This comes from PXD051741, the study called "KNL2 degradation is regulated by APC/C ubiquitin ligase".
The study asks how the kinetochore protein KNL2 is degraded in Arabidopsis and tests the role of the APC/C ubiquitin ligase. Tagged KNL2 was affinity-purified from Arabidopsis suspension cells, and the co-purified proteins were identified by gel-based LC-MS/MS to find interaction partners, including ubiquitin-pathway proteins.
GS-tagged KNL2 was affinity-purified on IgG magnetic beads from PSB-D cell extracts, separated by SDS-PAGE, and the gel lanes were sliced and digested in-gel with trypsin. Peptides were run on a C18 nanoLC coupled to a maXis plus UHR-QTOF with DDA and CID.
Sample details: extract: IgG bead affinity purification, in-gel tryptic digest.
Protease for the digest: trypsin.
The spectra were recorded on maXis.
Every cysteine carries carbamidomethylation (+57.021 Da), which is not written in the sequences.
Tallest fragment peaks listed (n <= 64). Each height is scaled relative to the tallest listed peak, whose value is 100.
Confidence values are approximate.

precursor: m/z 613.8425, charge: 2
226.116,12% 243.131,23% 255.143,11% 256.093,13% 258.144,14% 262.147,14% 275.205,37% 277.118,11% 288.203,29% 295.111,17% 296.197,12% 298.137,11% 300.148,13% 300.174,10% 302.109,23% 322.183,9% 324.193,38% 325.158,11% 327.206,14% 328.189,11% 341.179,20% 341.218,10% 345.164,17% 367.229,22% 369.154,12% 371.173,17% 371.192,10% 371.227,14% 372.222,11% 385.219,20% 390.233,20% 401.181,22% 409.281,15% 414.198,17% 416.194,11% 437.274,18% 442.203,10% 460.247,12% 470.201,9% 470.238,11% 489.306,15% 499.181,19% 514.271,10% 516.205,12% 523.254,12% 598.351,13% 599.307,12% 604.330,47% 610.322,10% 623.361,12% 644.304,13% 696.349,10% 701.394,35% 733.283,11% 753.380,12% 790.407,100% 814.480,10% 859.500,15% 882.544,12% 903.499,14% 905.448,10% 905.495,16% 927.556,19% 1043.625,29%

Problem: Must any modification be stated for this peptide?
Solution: Yes, the peptide is modified: cyclisation to pyroglutamate on the N-terminus.

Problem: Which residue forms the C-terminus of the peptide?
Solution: K = lysine.

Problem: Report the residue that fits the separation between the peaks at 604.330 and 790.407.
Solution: A difference of 186.077 is observed; it matches tryptophan (W), residue mass 186.079.

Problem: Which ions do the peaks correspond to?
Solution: y2 +KK (275.205) | y3 +D (390.233) | y4 +V (489.306) | y5 +D (604.330) | y6 +W (790.407) | y7 +L (903.499) | b3 +(-17.03)-QVL (324.193) | b4 +L (437.274) | b5 +W (623.361) | y3-H2O (372.222) | a3 (296.197) | a4 (409.281) | WDV internal (401.181) | WDVD internal (516.205)

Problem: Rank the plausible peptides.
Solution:
1. (-17.03)-QVLLWDVDKK, 0.99

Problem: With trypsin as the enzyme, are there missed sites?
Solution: Yes, 1; the enzyme did not cut after K9.